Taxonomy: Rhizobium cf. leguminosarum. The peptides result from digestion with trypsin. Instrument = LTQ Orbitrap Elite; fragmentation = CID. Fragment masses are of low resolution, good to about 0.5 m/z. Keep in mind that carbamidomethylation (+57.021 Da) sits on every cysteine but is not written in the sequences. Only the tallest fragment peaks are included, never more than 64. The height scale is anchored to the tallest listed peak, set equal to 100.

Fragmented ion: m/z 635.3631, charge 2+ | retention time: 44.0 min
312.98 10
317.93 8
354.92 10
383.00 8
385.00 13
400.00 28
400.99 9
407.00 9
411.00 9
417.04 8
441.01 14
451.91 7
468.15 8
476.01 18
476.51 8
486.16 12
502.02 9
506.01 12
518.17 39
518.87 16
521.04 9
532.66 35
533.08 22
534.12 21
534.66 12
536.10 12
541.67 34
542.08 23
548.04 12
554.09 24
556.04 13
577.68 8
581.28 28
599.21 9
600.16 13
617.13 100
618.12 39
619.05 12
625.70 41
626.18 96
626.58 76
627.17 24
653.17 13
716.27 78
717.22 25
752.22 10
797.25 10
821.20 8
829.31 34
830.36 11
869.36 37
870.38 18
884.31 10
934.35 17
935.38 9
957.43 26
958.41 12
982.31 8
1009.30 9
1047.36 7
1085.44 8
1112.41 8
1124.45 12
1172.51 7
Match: PSQQIVVTIER
Assignment confidence: 99%
Modified residues: none; Chemical formula: C55H96N16O18; Calculated monoisotopic mass: 1268.7089 Da; Order not fixed by the main ion series: I9-R11
Explained peaks:
mz,ion
312.98,b_3
400.00,y_3-NH3
400.99,y_3-NH3+i
417.04,y_3
441.01,b_4
518.17,y_4
536.10,b_5-H2O
554.09,b_5
599.21,y_5-H2O
600.16,y_5-NH3
617.13,y_5
618.12,y_5+i
626.18,precursor-H2O^2
653.17,b_6
716.27,y_6
717.22,y_6+i
752.22,b_7
829.31,y_7
830.36,y_7+i
957.43,y_8
958.41,y_8+i
1085.44,y_9
1172.51,y_10